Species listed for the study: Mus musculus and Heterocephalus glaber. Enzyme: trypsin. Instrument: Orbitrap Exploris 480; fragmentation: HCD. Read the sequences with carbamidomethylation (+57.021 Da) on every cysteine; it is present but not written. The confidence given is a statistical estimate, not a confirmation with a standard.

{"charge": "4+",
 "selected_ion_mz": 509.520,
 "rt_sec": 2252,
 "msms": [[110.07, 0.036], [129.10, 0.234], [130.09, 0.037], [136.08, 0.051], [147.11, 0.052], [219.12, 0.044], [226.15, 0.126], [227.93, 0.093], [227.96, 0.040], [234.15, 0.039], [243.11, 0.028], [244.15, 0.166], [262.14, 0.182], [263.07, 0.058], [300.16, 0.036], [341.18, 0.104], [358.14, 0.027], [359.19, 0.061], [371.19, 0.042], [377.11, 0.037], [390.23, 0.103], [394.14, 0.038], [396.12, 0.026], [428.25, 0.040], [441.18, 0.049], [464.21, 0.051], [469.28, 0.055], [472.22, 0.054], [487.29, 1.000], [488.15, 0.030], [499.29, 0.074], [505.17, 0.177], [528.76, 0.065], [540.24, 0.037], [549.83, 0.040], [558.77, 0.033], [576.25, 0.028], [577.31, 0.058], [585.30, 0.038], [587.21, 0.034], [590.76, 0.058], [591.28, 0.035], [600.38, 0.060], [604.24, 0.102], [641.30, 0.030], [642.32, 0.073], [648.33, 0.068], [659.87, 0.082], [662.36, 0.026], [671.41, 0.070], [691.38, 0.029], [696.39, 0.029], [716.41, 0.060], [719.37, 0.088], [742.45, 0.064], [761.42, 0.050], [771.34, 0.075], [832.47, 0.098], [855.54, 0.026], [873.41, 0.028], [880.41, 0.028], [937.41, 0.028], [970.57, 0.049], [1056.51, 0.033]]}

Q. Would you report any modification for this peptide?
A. Yes, modified as follows: oxidation on M1.

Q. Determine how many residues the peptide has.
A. A total of 18 residues.

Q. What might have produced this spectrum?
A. M(+15.99)DNQVLGYKDLAAIPKDK
Match confidence: firm

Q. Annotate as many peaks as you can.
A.
y1-H2O: 129.10
y1-NH3: 130.09
Y immonium: 136.08
y1: 147.11
PK internal: 226.15
NQ internal: 243.11
y4²⁺: 244.15
y2: 262.14
b2: 263.07
DLA internal: 300.16
PKD internal: 341.18
DNQ internal: 358.14
DLAA internal: 371.19
b3: 377.11
y3: 390.23
KDLA internal: 428.25
b4-CH4SO: 441.18
GYKD internal: 464.21
y4-H2O: 469.28
y4: 487.29
b4-NH3: 488.15
b4: 505.17
b5-CH4SO: 540.24
y10²⁺: 549.83
a5: 576.25
b5-NH3: 587.21
b10²⁺: 590.76
b5: 604.24
y12²⁺: 659.87
y6: 671.41
y13²⁺: 716.41
y7: 742.45
y8: 855.54
b8-CH4SO: 873.41
b8: 937.41
y9: 970.57

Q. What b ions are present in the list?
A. b2, b3, b4, b5, b8 and b10.

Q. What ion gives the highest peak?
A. Assignment for m/z 487.29: y4, i.e. the last 4 residues (PKDK), charge 1+.

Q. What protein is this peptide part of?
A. Dematin (Dmtn, Q9WV69, Mus musculus), residues 34 to 51; it is shared, with other genes numbering 1.

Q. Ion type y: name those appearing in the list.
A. y1, y2, y3, y4, y6, y7, y8, y9, y10, y12 and y13.